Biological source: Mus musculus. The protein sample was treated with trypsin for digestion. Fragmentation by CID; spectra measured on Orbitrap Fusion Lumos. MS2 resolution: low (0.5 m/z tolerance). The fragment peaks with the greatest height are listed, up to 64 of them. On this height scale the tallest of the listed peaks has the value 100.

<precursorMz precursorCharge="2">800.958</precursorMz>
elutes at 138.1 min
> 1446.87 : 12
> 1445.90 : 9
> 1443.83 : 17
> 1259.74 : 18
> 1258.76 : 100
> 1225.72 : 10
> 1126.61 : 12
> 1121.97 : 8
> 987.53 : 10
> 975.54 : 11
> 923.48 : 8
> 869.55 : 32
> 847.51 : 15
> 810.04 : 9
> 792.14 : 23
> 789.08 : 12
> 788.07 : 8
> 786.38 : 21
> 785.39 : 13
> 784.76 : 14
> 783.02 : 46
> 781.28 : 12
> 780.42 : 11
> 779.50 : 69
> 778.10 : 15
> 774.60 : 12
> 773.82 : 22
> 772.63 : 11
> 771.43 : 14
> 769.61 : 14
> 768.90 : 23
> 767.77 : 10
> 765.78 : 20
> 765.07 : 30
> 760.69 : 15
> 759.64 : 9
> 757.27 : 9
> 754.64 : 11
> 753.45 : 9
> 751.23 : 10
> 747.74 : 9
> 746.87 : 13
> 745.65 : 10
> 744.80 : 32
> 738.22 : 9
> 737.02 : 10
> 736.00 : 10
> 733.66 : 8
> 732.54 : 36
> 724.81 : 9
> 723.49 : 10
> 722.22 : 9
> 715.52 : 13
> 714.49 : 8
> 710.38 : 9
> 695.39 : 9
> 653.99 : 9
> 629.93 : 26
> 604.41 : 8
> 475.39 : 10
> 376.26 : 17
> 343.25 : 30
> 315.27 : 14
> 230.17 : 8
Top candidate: [TMT6plex]-LPWQDQEVK[TMT6plex]
Chance of being right: 0.99
Chemical formula: C68[13C]8H119N15[15N]2O20
Theoretical neutral mass: 1599.9026 Da
Bond coverage: 7 of 8
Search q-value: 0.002
From protein: Regulator of nonsense transcripts 2 (Upf2, A2AT37)
Residues: 796-804
Residues whose order the peaks leave open: P2-W3
Fragment matches:
y8 1258.76
y4 732.54
b5 869.55
b1 343.25
y8^2 629.93
precursor-18^2 792.14
y8 iso1 1259.74
y1 376.26
y5 847.51
a1 315.27
y4-17 715.52
b7 1126.61
b4 754.64
y6 975.54
b8 1225.72
y2 475.39
y3 604.41
y4-18 714.49
y4 iso1 733.66